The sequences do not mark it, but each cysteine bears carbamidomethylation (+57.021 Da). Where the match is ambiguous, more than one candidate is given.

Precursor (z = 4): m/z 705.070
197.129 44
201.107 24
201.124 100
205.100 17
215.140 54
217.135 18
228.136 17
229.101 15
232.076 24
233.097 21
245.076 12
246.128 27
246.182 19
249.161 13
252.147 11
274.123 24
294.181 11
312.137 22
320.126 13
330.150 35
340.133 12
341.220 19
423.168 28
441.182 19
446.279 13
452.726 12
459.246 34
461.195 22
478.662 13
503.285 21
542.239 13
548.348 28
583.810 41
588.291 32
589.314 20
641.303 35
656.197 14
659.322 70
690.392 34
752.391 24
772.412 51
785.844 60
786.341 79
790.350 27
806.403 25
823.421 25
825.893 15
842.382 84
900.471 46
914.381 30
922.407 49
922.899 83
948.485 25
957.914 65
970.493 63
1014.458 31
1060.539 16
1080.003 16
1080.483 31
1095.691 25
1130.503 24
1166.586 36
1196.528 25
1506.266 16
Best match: TVEPMTMIACLCEDEHQIAEFHR (99%)
Formula: C118H185N33O39S4 | Theoretical neutral mass: 2816.2390 Da | Share of listed intensity explained: 43% | Backbone bonds with an ion: 13 of 22 | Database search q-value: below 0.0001 | Order taken from the database: T1-V2, E3-M5, T6-M7, C12-E13, D14-H16, F21-R23
Fragment annotation: 201.124 b2+ | 312.137 internal-PMT-H2O | 330.150 internal-PMT | 459.246 y3+ | 588.291 y4+ | 641.303 y10++ | 659.322 y5+ | 772.412 y6+ | 785.844 y12++ | 786.341 y12++ isotope | 790.350 b7+ | 842.382 y13++ | 900.471 y7+ | 922.407 y14++ | 957.914 y15++ | 1014.458 y16++ | 1130.503 y18++

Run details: The digesting enzyme was trypsin. Dissociation method: HCD.